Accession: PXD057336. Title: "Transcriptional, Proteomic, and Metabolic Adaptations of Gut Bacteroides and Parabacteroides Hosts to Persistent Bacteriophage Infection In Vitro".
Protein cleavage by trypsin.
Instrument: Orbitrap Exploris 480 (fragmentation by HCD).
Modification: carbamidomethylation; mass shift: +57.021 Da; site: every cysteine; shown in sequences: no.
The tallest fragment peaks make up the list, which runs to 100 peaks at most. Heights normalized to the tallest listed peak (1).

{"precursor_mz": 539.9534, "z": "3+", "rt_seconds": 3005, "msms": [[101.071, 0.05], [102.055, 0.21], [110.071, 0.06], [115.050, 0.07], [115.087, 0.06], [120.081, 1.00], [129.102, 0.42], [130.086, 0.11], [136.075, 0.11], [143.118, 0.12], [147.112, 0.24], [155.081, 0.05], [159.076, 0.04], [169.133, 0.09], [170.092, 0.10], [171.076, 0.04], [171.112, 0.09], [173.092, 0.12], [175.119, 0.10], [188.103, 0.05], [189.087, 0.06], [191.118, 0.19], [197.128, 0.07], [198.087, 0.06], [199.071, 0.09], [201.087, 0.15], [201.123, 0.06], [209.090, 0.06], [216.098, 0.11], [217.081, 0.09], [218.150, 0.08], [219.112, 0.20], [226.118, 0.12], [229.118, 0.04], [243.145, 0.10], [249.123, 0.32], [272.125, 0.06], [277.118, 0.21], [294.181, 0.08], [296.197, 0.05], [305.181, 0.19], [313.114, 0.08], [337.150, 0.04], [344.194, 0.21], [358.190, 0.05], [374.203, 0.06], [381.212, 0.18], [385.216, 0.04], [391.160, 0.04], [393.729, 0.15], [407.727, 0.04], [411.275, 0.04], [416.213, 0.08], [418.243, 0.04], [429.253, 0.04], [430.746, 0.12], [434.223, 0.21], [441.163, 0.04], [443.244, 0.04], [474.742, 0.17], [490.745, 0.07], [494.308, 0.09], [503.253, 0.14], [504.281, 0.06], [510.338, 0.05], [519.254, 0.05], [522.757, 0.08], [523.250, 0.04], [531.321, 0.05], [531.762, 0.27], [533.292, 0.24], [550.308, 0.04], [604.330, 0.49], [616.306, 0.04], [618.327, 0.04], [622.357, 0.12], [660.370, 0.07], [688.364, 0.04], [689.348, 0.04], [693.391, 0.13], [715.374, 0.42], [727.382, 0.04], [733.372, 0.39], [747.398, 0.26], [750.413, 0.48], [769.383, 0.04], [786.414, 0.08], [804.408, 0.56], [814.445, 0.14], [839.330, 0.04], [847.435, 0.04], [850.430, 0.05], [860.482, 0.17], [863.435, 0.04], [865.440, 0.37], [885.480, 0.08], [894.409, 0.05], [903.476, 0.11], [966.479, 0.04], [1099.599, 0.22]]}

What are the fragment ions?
{"147.112": "y1 +K", "218.150": "y2 +A", "305.181": "y3 +S", "434.223": "y4 +E", "533.292": "y5 +V", "604.330": "y6 +A", "733.372": "y7 +E", "804.408": "y8 +A", "903.476": "y9 +V", "1099.599": "y11 +PV", "550.308": "y11++", "277.118": "b2 +FE", "391.160": "b3 +N", "519.254": "b4 +K", "616.306": "b5 +P", "715.374": "b6 +V", "358.190": "b6++", "814.445": "b7 +V", "407.727": "b7++", "885.480": "b8 +A", "443.244": "b8++", "129.102": "y1-H2O", "130.086": "y1-NH3", "201.123": "y2-NH3", "416.213": "y4-H2O", "249.123": "a2", "143.118": "internal VA-CO", "159.076": "internal SA", "169.133": "internal PV-CO", "171.112": "internal VA", "173.092": "internal AE-CO", "189.087": "internal ES-CO", "197.128": "internal PV", "199.071": "internal ES-H2O", "201.087": "internal AE", "217.081": "internal ES", "229.118": "internal VE", "243.145": "internal NK", "272.125": "internal AEA", "296.197": "internal PVV", "102.055": "Imm-E", "120.081": "Imm-F"}

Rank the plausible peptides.
FENKPVVAEAVESAK (99%)
Another precursor seems to contribute: GGTDGAQLSFK (2+), giving b2 115.050, b3 216.098, y2 294.181, y3 381.212, y5 622.357, y6 693.391, y7 750.413, y8 865.440